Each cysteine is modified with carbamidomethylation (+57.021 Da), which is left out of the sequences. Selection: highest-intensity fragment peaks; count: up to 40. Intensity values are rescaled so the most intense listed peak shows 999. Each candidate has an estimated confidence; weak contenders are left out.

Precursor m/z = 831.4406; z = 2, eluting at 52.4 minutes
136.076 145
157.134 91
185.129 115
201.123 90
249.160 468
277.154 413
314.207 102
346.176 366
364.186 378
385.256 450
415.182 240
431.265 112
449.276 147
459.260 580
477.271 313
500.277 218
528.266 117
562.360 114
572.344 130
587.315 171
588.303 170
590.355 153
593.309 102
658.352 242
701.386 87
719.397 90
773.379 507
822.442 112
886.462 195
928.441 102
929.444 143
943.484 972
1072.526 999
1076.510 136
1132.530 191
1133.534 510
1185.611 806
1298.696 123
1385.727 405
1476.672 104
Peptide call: YLSIIEGLDASDPLR
Est. probability: 99%
Competing matches: none in contention
PTMs: none
Precursor mass error: -0.3 ppm
Share of listed intensity explained: 82%
Measured neutral mass: 1660.867 Da
Residues whose order the peaks leave open: Y1-L2, S11-D12, P13-R15
Annotation:
385.256 → y3
587.315 → y5
658.352 → y6
773.379 → y7
886.462 → y8
943.484 → y9
1072.526 → y10
1185.611 → y11
593.309 → y11++
1298.696 → y12
1385.727 → y13
277.154 → b2
364.186 → b3
477.271 → b4
590.355 → b5
719.397 → b6
346.176 → b3-H2O
459.260 → b4-H2O
572.344 → b5-H2O
701.386 → b6-H2O
249.160 → a2
449.276 → a4
562.360 → a5
822.442 → prec-H2O++
201.123 → int. LS
314.207 → int. LSI
415.182 → int. EGLD
136.076 → imm(Y)

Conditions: The sample: run type: standard. Fragmented by HCD. Origin: chemical peptide synthesis.